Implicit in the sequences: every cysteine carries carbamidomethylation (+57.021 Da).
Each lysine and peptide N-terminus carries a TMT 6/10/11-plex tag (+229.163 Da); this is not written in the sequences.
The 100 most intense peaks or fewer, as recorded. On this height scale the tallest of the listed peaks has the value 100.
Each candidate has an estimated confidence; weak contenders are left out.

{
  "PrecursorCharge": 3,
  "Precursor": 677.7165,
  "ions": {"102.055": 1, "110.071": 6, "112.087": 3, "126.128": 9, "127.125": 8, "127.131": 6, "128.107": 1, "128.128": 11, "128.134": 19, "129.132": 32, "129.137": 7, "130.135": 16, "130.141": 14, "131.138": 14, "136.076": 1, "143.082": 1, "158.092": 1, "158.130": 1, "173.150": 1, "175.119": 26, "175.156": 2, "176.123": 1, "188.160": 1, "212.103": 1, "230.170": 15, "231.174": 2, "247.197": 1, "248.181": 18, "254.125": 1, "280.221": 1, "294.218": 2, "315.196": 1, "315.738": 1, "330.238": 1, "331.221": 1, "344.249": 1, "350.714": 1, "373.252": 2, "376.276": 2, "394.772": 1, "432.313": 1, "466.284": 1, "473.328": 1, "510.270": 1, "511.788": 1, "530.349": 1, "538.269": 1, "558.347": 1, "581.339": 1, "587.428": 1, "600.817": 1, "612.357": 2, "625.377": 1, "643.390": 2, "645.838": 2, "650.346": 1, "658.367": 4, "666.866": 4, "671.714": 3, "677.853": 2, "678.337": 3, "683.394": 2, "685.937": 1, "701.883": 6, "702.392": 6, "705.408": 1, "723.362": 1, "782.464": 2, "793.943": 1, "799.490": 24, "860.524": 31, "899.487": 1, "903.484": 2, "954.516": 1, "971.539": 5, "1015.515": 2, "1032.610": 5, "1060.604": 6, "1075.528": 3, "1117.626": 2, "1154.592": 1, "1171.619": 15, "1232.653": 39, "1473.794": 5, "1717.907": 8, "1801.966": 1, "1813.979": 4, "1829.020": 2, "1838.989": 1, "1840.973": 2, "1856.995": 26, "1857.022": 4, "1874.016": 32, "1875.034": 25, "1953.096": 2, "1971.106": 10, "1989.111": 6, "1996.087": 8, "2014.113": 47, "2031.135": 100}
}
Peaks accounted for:
175.12: y1 +R
331.22: y2 +R
558.35: y4 +LN
315.20: y5++ +A
350.71: y6++ +A
799.49: y7 +V
971.54: y9 +GD
1171.62: y11 +AE
587.43: b1 +K
294.22: b1++
373.25: b3++ +AS
860.52: b4 +D
466.28: b5++ +A
1060.60: b6 +E
1117.63: b7 +G
1232.65: b8 +D
701.88: b10++ +VA
1473.79: b11 +A
793.94: b12++ +L
1857.02: b14 +NR
158.09: y1-NH3
612.36: y5-NH3
683.39: y6-NH3
782.46: y7-NH3
954.52: y9-NH3
1154.59: y11-NH3
1032.61: a6
1829.02: a14
671.71: parent-H2O+++
2031.14: parent
102.06: imm E
112.09: imm R-NH3
230.17: intact tag
126.13: tag reporter
127.13: tag reporter
127.13: tag reporter
128.13: tag reporter
128.13: tag reporter
129.13: tag reporter
129.14: tag reporter
130.14: tag reporter
130.14: tag reporter
131.14: tag reporter
176.12: y1 13C
231.17: intact tag 13C
Interpretation: KASDAEGDVAALNRR 0.99
Mods: only the fixed ones | Formula: C79[13C]8H149N25[15N]2O28 | Calculated mass: 2030.1274 Da | Precursor error: +0.1 ppm | Protein: Isoform 2 of Tropomyosin alpha-4 chain (TPM4, P67936-2) | Position in protein: 77-91 | Protein's organism: Homo sapiens | Order taken from the database: A2-S3

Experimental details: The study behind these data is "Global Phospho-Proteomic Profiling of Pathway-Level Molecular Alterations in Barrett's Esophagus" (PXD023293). Taxon: Homo sapiens. Experimental condition: material: esophageal biopsy; multiplexed: Barrett's esophagus, paired adjacent normal and non-Barrett's control biopsies. The digest was prepared with trypsin. Mass spectrometer: Q Exactive HF-X. The software merged each recognised isotope cluster into one peak at charge 1.